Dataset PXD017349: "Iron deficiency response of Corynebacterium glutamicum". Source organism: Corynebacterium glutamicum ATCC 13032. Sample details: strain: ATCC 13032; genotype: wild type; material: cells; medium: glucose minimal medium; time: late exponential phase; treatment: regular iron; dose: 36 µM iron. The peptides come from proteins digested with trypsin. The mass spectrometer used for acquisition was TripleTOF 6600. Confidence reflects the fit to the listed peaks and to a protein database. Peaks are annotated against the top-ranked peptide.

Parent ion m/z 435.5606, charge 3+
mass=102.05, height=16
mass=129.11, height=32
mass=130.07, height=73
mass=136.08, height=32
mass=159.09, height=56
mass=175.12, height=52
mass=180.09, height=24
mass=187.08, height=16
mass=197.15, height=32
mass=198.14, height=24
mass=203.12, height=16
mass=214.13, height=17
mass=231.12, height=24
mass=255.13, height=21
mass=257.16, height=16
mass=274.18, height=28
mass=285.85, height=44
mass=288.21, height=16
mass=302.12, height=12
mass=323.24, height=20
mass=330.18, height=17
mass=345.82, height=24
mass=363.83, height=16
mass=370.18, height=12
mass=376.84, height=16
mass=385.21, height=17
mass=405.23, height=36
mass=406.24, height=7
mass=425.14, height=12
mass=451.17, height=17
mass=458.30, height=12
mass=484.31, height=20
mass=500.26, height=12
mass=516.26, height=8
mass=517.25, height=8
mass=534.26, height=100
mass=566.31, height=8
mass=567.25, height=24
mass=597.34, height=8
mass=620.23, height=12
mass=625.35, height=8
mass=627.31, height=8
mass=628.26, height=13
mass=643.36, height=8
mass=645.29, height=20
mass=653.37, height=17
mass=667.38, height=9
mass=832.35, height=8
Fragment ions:
175.12 y1
274.18 y2
405.23 y3
203.12 y3++
534.26 y4
516.26 b8++
257.16 y2-NH3
645.29 y5-H2O
323.24 b3-H2O
102.05 immonium E
159.09 immonium W
Best match: KIVDWEEMVR, strong, 90%
Mods: none
Elemental formula: C58H93N15O17S
Error: +0.4 ppm
Organism: Corynebacterium glutamicum
Order not shown by the fragments: K1-E6